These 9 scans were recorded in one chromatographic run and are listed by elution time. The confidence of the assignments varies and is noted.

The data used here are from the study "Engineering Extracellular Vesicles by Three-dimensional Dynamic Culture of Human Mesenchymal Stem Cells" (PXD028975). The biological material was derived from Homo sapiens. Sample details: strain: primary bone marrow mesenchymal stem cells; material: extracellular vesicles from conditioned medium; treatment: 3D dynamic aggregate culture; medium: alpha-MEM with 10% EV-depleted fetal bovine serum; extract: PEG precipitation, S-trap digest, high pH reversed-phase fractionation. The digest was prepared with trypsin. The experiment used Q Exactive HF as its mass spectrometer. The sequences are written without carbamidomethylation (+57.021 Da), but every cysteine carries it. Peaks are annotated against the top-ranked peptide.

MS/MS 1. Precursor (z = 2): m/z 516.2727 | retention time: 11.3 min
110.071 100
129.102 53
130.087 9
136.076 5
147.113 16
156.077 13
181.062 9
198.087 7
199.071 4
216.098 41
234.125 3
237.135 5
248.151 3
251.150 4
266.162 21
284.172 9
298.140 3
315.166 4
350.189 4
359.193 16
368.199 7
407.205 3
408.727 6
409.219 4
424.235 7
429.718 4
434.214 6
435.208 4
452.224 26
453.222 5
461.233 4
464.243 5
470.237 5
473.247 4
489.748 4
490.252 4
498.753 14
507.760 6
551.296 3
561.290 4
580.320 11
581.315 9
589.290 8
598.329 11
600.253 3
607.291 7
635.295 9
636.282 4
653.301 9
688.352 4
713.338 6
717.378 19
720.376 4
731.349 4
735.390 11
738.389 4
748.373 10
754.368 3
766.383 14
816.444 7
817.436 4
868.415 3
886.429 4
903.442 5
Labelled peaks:
ion	m/z
y1+ +K	147.11
y3+ +E[Dehydrated]G	315.17
y4+ +H	452.22
y6+ +NS	653.30
y7+ +L	766.38
y8+ +H	903.44
b2+ +KH	266.16
b5+ +LNS	580.32
b6+ +H	717.38
b6++	359.19
y1-H2O+	129.10
y1-NH3+	130.09
y3-NH3+	298.14
y4-H2O+	434.21
y6-H2O+	635.30
y7-H2O+	748.37
b2-H2O+	248.15
b6-H2O++	350.19
precursor-NH3++	507.76
HL internal	251.15
imm H	110.07
Candidates, best first:
- KHLNSHE[Dehydrated]GK (0.85)

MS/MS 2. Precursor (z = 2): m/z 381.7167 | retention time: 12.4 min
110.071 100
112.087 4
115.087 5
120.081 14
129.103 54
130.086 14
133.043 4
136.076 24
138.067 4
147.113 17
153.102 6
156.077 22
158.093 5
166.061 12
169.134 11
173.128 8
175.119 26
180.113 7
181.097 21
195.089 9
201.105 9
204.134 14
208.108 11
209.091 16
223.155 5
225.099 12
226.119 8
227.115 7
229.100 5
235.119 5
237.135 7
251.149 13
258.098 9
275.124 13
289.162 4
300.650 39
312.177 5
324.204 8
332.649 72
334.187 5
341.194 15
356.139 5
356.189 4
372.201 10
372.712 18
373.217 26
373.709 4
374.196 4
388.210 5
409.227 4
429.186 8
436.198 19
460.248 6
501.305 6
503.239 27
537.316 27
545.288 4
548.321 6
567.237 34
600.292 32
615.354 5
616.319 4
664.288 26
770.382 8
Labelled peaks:
ion	m/z
y1+ +K	147.11
y2+ +G	204.13
y3+ +H	341.19
y5+ +PV	537.32
b2+ +QP	226.12
b6+	616.32
y1-H2O+	129.10
y1-NH3+	130.09
b2-H2O+	208.11
b2-NH3+	209.09
precursor-H2O++	372.71
PVH internal	334.19
imm H	110.07
Candidates, best first:
- QPPVHGK (0.90)

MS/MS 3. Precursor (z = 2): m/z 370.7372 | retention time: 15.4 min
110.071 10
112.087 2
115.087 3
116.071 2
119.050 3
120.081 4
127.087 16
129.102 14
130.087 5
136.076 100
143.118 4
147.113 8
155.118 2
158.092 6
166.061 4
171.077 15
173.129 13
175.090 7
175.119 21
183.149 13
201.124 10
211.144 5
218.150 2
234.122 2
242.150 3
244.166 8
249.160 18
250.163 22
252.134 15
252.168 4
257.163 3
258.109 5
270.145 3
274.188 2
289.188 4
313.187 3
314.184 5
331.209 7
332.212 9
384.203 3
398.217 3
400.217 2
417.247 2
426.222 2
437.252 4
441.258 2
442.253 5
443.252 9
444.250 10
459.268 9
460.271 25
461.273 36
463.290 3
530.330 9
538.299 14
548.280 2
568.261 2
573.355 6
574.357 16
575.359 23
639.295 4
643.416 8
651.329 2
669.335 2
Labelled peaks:
ion	m/z
y1+ +K	147.11
y2+ +A	218.15
y3+ +A	289.19
y4+ +Q	417.25
y5+ +L	530.33
y6+ +L	643.42
b2+ +PL	211.14
y1-H2O+	129.10
y1-NH3+	130.09
y2-NH3+	201.12
y4-NH3+	400.22
a2+	183.15
Candidates, best first:
- PLLQAAK (0.90)

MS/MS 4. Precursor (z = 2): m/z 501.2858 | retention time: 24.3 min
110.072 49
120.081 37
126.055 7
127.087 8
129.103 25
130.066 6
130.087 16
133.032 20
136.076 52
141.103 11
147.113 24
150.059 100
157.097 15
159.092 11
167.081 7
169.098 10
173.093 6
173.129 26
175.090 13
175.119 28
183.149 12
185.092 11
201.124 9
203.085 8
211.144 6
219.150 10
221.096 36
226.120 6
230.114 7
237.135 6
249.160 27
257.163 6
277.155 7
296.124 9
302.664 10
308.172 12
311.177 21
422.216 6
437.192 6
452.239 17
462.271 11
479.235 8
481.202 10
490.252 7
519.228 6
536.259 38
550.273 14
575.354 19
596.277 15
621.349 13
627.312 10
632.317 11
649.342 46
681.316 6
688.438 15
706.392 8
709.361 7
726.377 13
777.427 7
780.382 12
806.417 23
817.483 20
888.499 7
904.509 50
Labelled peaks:
ion	m/z
y1+ +R	175.12
y4+ +TSV	462.27
y5+ +L	575.35
y6+ +L	688.44
y7+ +E	817.48
y8+ +S	904.51
b2+ +PS	185.09
y2-NH3+	257.16
b2-H2O+	167.08
b3-H2O+	296.12
a2+	157.10
Candidates, best first:
- PSELLTSVR (0.99)

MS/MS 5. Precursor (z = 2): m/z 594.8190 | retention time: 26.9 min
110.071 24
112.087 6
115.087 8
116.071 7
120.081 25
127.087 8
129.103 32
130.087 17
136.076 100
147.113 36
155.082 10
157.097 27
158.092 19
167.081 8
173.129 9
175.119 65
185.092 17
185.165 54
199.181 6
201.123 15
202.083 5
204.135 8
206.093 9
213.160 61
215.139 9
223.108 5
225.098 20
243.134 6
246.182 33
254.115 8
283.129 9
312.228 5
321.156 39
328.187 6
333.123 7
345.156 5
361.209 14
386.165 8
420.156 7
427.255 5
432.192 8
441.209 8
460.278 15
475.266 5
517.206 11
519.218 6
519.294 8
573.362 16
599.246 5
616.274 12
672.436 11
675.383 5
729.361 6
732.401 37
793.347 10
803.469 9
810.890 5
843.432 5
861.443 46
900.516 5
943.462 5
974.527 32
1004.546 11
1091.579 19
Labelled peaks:
ion	m/z
y1+ +K	147.11
y2+ +V	246.18
y3+ +D	361.21
y4+ +V	460.28
y5+ +I	573.36
y6+ +V	672.44
y7+ +M	803.47
y9+ +SN	1004.55
b2+ +P[Oxidation]A	185.09
b4+ +SN	386.17
b5+ +M	517.21
b6+ +V	616.27
b7+ +I	729.36
b9+ +VD	943.46
y1-H2O+	129.10
y1-NH3+	130.09
b2-H2O+	167.08
b3-H2O+	254.12
b6-NH3+	599.25
a2+	157.10
VIV internal	312.23
IVD internal	328.19
SNM internal	333.12
VIVD internal	427.26
SNMV internal	432.19
Candidates, best first:
- P[Oxidation]ASNMVIVDVK (0.99)

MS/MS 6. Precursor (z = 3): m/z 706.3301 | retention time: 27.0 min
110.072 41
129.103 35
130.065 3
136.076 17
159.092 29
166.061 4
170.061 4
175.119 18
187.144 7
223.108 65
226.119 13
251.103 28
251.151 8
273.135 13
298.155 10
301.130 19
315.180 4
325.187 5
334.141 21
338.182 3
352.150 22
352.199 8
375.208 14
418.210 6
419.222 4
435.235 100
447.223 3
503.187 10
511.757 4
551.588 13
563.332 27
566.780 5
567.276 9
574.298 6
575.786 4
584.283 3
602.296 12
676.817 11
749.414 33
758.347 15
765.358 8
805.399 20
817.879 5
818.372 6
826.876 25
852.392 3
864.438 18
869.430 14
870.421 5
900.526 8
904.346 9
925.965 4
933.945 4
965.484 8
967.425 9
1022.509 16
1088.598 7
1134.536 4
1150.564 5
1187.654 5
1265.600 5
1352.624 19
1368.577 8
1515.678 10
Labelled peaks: -
Candidates, best first: unassigned

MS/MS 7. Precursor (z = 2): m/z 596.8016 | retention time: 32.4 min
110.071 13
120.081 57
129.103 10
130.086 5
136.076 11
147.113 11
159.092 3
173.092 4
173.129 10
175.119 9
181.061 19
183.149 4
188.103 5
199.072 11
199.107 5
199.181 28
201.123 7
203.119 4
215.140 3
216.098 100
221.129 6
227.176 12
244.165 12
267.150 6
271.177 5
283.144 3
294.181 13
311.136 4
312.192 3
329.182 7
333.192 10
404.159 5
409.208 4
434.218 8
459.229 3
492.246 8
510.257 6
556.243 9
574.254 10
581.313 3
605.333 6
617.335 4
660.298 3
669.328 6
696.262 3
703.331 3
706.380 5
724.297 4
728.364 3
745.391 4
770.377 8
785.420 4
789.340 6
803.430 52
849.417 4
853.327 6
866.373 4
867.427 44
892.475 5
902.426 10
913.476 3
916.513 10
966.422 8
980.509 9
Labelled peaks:
ion	m/z
y1+ +K	147.11
y2+ +W	333.19
y5+ +M[Oxidation]ED	724.30
y7+ +IE	966.42
b2+ +LL	227.18
y1-H2O+	129.10
y1-NH3+	130.09
y5-CH4SO+	660.30
y6-CH4SO+	789.34
y7-CH4SO+	902.43
a2+	199.18
imm W	159.09
Candidates, best first:
- LLIEM[Oxidation]EDWK (0.85)

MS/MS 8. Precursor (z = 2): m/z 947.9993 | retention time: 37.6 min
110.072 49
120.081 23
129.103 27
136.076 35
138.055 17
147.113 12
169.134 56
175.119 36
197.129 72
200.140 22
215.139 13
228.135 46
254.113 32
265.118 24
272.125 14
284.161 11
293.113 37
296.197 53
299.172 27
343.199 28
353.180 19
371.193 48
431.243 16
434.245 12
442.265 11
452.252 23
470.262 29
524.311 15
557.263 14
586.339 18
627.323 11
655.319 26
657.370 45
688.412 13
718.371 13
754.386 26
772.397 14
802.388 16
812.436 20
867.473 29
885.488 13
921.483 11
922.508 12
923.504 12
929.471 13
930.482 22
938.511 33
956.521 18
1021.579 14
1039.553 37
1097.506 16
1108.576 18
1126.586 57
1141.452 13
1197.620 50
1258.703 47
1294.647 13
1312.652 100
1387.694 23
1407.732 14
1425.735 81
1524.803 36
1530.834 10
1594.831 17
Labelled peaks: -
Candidates, best first: no peptide assigned

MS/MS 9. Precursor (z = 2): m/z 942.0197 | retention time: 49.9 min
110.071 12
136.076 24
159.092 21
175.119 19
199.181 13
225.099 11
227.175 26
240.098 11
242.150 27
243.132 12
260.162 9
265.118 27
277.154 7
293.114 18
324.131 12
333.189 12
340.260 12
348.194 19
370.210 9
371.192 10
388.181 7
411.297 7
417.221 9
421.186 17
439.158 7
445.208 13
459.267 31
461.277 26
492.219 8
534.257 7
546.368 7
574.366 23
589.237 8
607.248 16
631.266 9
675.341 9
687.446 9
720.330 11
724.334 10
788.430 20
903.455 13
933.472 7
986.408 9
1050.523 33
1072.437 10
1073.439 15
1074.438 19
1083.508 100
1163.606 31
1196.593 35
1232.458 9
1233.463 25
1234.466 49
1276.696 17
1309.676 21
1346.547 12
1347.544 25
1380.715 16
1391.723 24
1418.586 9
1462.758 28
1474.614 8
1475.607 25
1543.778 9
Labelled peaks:
ion	m/z
y1+ +R	175.12
y3+ +SA	333.19
y11+	1083.51
y12+ +L	1196.59
y13+ +I	1309.68
y14+ +A	1380.72
y15+ +Y	1543.78
b2+ +LL	227.18
b3+ +I	340.26
b5+ +YA	574.37
b6+ +I	687.45
a2+	199.18
a5+	546.37
IYA internal	348.19
VVGD internal	371.19
LIYA internal	461.28
imm Y	136.08
Candidates, best first:
- LLIYAILPD[Dehydrated]GEVVGDSAR (0.15)
- LLIYAILPDGEVVGD[Dehydrated]SAR (0.15)
- LLIYAILPDGE[Dehydrated]VVGDSAR (0.05)
The doubt is over which residue is modified.